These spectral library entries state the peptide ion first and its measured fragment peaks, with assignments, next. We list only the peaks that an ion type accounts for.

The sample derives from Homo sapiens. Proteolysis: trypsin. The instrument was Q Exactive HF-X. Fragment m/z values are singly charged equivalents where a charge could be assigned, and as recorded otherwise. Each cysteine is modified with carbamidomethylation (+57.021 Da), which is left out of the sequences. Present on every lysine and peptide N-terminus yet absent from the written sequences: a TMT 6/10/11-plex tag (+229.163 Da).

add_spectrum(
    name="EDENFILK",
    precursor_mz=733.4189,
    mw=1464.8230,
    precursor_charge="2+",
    mzs=[120.081,230.170,331.218,359.119,359.213,376.276,474.240,489.360,506.188,575.287,602.444,603.283,689.331,717.326,724.413,749.512,836.399,863.555,864.394,949.484,977.478,992.599,1062.569,1090.562,1107.627,1465.830],
    intensities=[3,46,7,2,10,30,22,21,1,4,8,8,3,17,3,5,12,4,25,5,19,5,1,9,3,100],
    label=["imm F","tag ion","a1","internal DEN","b1","y1","b2","y2","internal DENF","a3","y3","b3","a4","b4","p-H2O²⁺","y4","a5","y5","b5","a6","b6","y6","a7","b7","y7","p"]
)
Confidence: secure